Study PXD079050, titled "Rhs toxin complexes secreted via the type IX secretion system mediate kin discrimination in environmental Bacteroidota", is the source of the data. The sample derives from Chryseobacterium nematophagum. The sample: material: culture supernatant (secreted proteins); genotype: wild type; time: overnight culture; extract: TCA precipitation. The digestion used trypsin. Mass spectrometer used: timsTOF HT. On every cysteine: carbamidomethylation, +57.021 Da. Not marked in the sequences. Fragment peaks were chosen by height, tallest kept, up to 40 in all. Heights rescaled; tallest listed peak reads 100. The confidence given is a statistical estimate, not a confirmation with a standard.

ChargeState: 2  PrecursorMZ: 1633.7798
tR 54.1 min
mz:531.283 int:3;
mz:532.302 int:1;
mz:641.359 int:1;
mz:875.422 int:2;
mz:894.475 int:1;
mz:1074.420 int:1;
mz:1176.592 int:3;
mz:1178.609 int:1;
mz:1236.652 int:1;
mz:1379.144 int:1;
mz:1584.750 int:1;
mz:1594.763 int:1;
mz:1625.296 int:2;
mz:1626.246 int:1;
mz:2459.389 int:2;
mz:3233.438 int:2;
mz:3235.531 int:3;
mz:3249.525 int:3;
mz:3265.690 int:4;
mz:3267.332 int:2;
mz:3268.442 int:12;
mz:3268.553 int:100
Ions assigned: 531.28 -> y4; 641.36 -> b6; 875.42 -> b8; 894.48 -> y7; 1176.59 -> y10; 1584.75 -> b14
Best match: VQTALQSM(ox)LNGFYDSGTNFPANYSIDIQR
Posterior probability: 60%
Alternative assignments: none in contention
Observed mass: 3265.545 Da